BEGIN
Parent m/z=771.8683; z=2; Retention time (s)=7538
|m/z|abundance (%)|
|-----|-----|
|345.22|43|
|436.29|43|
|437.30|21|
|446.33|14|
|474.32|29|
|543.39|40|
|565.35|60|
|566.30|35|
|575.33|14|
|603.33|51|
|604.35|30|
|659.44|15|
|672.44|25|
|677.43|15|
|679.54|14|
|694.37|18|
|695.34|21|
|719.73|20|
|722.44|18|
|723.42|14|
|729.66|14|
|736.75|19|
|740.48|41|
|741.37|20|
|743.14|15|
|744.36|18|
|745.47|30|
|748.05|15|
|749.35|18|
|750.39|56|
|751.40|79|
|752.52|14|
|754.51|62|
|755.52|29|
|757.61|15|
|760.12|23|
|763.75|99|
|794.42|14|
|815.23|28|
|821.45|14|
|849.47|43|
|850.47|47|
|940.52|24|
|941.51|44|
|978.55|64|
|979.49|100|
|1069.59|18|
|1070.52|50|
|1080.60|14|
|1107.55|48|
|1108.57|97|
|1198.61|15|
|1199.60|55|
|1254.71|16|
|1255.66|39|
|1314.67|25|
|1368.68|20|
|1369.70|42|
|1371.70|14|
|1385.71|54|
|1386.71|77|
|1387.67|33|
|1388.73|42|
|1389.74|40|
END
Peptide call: (tmt)-DEEFVEEFNR, 99%
PTMs: a TMT 6/10/11-plex tag on the N-terminus
Chemical formula: C65[13C]4H100N15[15N]O24
Monoisotopic mass: 1541.7201 Da
Mass error: +1.3 ppm
Share of listed intensity explained: 28%
Cleavages seen: 9 of 9
Protein match: E3 ubiquitin-protein ligase XIAP (Xiap, Q60989)
Labelled peaks:
| m/z | ion |
|---|---|
| 436.29 | y3 |
| 565.35 | y4 |
| 694.37 | y5 |
| 940.52 | y7 |
| 1069.59 | y8 |
| 1198.61 | y9 |
| 345.22 | b1 |
| 474.32 | b2 |
| 603.33 | b3 |
| 750.39 | b4 |
| 849.47 | b5 |
| 978.55 | b6 |
| 1107.55 | b7 |
| 1254.71 | b8 |
| 1368.68 | b9 |
| 446.33 | a2 |
| 575.33 | a3 |
| 722.44 | a4 |
| 821.45 | a5 |

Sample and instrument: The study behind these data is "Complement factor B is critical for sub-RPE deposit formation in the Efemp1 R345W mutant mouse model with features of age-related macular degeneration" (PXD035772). Species: Mus musculus. Digestion of the proteins employed trypsin. Setup: Orbitrap Fusion Lumos, CID. Fragments were measured at unit resolution, so match them within 0.5 m/z.